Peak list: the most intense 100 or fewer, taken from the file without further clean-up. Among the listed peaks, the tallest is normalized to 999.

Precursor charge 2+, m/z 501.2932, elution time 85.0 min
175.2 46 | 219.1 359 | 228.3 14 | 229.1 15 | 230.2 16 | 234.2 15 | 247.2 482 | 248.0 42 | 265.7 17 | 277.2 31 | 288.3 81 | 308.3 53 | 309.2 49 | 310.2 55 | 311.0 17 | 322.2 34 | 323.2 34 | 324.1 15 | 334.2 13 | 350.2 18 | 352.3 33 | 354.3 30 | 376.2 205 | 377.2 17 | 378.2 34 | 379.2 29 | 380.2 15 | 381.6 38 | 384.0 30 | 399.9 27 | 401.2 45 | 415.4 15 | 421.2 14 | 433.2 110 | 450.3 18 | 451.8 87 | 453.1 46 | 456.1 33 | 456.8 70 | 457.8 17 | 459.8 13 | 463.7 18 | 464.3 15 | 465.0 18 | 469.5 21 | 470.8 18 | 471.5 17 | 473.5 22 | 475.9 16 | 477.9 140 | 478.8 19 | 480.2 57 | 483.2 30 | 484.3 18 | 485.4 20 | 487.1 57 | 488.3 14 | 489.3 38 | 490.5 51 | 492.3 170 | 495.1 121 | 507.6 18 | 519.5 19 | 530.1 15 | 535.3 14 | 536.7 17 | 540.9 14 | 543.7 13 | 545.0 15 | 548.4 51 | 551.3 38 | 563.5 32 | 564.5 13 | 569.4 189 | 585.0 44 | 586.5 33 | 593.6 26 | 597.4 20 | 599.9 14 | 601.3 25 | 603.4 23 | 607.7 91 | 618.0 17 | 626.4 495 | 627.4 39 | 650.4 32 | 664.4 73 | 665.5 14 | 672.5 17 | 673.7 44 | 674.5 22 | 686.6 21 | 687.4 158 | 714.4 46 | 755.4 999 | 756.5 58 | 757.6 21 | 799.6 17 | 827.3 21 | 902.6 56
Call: VFEGPALLR
Conf.: 99%
PTMs: none; Chemical formula: C47H76N12O12; Monoisotopic mass: 1000.5706 Da; Intensity explained: 57%; Cleavages seen: 7 of 8; Protein: 40S ribosomal protein S9-2 (PAPYR_5108, A0ABQ8UIJ8); Location: 67-75; Species: Paratrimastix pyriformis; Neutral mass: 1000.572 Da
Interpreted peaks: [(755.4, "y_7"), (626.4, "y_6"), (247.2, "b_2"), (219.1, "a_2"), (376.2, "b_3"), (569.4, "y_5"), (492.3, "prec-H2O++"), (433.2, "b_4"), (451.8, "y_8++"), (288.3, "y_2"), (756.5, "y_7 13C"), (902.6, "y_8"), (714.4, "b_7"), (175.2, "y_1"), (627.4, "y_6 13C"), (601.3, "b_6"), (377.2, "b_3 13C")]

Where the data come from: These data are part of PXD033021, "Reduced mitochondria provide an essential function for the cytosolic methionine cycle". Biological source: Paratrimastix pyriformis. Conditions of this sample: material: cells; tmt channels: differential centrifugation subcellular fractions (LOPIT). The peptides result from digestion with trypsin. Instrument: Orbitrap Fusion; fragmentation: CID. MS2 resolution: low (0.5 m/z tolerance).